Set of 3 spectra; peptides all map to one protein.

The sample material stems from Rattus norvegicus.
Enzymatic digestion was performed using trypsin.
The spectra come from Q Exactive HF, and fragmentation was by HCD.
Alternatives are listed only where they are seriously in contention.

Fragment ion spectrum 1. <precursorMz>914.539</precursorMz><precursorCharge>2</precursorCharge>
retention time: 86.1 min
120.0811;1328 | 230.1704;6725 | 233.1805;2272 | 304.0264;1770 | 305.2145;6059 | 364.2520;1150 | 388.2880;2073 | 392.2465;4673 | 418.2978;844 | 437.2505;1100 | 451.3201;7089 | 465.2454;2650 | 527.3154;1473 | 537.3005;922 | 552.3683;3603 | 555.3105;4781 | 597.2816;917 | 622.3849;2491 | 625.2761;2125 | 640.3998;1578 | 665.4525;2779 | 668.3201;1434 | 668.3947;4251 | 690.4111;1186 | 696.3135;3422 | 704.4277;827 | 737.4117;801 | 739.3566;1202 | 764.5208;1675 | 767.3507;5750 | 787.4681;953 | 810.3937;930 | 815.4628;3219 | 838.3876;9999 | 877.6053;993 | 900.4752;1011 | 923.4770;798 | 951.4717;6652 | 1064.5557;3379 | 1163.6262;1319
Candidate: (+304.21)-C(+57.02)C(+57.02)AAAIIVLTK(+304.21) 99%
Fragment ions: intact tag at 305.21 | a1 at 437.25 | y1 at 451.32 | b1 at 465.25 | y2 at 552.37 | a2 at 597.28 | b2 at 625.28 | y3 at 665.45 | a3 at 668.32 | b3 at 696.31 | a4 at 739.36 | y4 at 764.52 | b4 at 767.35 | a5 at 810.39 | b5 at 838.39 | y5 at 877.61 | a6 at 923.48 | b6 at 951.47 | b7 at 1064.56 | b8 at 1163.63

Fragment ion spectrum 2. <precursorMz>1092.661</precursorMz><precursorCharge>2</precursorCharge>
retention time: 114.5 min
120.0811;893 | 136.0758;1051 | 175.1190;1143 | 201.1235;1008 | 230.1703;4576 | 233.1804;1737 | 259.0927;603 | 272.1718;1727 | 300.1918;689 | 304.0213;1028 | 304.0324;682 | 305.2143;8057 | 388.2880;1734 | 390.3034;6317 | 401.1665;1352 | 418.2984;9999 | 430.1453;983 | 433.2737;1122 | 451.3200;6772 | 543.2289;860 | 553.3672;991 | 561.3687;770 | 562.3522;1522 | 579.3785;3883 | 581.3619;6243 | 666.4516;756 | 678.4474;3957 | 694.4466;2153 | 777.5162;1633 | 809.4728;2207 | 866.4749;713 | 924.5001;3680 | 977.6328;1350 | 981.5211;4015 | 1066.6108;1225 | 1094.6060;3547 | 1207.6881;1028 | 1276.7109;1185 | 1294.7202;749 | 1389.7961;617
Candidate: (+304.21)-IYIDDGLISLVVQK(+304.21) 99%
Fragment ions: imm(Y) at 136.08 | internal IS at 201.12 | internal SLV at 300.19 | intact tag at 305.21 | a1 at 390.30 | internal IDDG at 401.17 | b1 at 418.30 | y1 at 451.32 | a2 at 553.37 | y2-H2O at 561.37 | y2-NH3 at 562.35 | y2 at 579.38 | b2 at 581.36 | a3 at 666.45 | y3 at 678.45 | b3 at 694.45 | y4 at 777.52 | b4 at 809.47 | b5 at 924.50 | y6 at 977.63 | b6 at 981.52 | a7 at 1066.61 | b7 at 1094.61 | b8 at 1207.69 | b9-H2O at 1276.71 | b9 at 1294.72 | b10-H2O at 1389.80

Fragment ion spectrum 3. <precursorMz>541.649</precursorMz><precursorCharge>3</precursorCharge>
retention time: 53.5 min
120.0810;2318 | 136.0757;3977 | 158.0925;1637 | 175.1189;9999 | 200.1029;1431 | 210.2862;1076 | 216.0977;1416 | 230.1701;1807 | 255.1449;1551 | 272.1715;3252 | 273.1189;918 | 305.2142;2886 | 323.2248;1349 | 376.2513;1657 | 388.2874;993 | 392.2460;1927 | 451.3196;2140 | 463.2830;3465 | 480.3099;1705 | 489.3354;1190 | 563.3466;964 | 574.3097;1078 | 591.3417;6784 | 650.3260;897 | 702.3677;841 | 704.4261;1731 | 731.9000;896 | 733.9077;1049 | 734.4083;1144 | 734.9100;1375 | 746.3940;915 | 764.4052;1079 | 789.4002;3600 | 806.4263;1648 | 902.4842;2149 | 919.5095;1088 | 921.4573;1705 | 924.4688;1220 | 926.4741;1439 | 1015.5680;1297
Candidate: (+304.21)-SAQLLSQYRPR 99%
Fragment ions: imm(Y) at 136.08 | y1-NH3 at 158.09 | y1 at 175.12 | internal AQ at 200.10 | internal SQ at 216.10 | y2-NH3 at 255.14 | y2 at 272.17 | intact tag at 305.21 | b1 at 392.25 | b2 at 463.28 | a3 at 563.35 | b3-NH3 at 574.31 | b3 at 591.34 | y5-NH3 at 702.37 | b4 at 704.43 | y6-NH3 at 789.40 | y6 at 806.43 | y7-NH3 at 902.48 | y7 at 919.51 | b7-NH3 at 1015.57

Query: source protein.
Pyruvate kinase PKLR (Pklr, P12928).

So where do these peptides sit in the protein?
IYIDDGLISLVVQK (217-230), CCAAAIIVLTK (466-476), SAQLLSQYRPR (480-490).

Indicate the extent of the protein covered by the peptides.
Coverage = 36/574 residues = 6%.